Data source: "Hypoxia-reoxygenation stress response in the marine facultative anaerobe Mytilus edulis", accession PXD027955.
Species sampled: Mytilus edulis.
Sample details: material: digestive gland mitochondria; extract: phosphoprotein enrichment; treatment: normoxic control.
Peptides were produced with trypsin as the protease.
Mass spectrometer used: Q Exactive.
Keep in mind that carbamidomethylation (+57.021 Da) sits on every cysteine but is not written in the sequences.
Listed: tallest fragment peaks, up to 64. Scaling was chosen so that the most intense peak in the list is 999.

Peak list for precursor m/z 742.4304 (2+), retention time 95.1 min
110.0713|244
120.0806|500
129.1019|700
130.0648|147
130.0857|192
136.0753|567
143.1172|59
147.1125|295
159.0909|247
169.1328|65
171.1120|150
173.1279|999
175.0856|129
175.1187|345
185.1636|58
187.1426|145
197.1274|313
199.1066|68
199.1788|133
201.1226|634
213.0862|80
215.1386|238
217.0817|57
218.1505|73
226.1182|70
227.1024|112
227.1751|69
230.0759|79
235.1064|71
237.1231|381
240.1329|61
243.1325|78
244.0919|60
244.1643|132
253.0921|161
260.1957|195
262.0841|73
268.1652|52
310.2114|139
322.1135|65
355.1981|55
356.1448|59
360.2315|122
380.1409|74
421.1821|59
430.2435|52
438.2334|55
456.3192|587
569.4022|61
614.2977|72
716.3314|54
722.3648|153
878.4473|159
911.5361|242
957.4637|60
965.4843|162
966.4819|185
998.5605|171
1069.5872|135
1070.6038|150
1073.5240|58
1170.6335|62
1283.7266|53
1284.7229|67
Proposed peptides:
* TVLTASPNMLPVIK (0.99)
Modifications: none
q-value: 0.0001
Observed mass: 1482.846 Da
Order taken from the database: T1-V2, P7-M9, P11-V12
Matched peaks: y1-H2O+ (129.10) | y1-NH3+ (130.09) | y1+ (147.11) | a2+ (173.13) | b2+ (201.12) | y2+ (260.20) | internal LPV (310.21) | y4+ (456.32) | y5+ (569.40) | y8+ (911.54) | y9+ (998.56) | y10+ (1069.59) | y11+ (1170.63) | y12+ (1283.73) | y12+ isotope (1284.72)